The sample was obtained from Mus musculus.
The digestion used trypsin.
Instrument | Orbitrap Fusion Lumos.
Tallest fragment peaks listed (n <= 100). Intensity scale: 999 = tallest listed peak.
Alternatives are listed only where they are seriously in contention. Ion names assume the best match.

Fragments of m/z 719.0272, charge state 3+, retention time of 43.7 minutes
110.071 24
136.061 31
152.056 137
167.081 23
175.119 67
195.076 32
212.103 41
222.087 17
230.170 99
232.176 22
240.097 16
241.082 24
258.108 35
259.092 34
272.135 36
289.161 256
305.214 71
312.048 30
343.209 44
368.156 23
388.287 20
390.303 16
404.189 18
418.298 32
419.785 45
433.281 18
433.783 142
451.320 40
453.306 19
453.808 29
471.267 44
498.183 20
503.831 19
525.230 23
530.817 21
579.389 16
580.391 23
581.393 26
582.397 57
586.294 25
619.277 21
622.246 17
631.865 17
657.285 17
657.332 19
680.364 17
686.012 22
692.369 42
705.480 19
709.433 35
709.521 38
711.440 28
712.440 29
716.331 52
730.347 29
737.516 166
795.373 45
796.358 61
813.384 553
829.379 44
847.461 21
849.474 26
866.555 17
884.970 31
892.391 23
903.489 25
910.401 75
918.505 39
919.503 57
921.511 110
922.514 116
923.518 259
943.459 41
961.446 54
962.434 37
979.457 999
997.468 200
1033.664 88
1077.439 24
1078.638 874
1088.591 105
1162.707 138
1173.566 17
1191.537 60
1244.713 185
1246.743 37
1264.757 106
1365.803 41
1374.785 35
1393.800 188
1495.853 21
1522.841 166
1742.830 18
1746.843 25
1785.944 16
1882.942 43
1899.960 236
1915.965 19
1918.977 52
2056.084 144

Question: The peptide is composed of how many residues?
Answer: Residue count: 13.

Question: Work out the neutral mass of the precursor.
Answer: 2154.060 Da, from (m/z − 1.00728) × 3.

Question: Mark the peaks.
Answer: 175.119 -> y1 +R, 289.161 -> y2 +N, 404.189 -> y3 +D, 619.277 -> y5 +SQ, 716.331 -> y6 +P, 813.384 -> y7 +P, 1077.439 -> y9 +PS[+79.9663], 737.516 -> b1 +[+304.2071]-K[+304.2071], 866.555 -> b2 +E, 433.783 -> b2(2+), 1078.638 -> b4 +PD, 272.135 -> y2-17, 795.373 -> y7-18, 796.358 -> y7-17, 979.457 -> y9-98, 1191.537 -> y11-98, 530.817 -> b4-18(2+), 1244.713 -> b6-98, 884.970 -> b11-98(2+), 709.521 -> a1, 525.230 -> int PPSQD, 305.214 -> whole tag

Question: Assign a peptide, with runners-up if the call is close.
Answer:
  [+304.2071]-K[+304.2071]EPDPS[+79.9663]PPSQDNR, near certain

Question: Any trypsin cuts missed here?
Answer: Cleavage was missed after K1, for a total of 1.

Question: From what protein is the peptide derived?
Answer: Protein cordon-bleu (Cobl, Q5NBX1), residues 671 to 683.

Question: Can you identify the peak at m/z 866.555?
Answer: Ion b2 is the peak at m/z 866.555: the first 2 residues (KE), charge 1+.

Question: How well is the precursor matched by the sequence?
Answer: Error in ppm: -0.3 (calculated m/z 719.0274).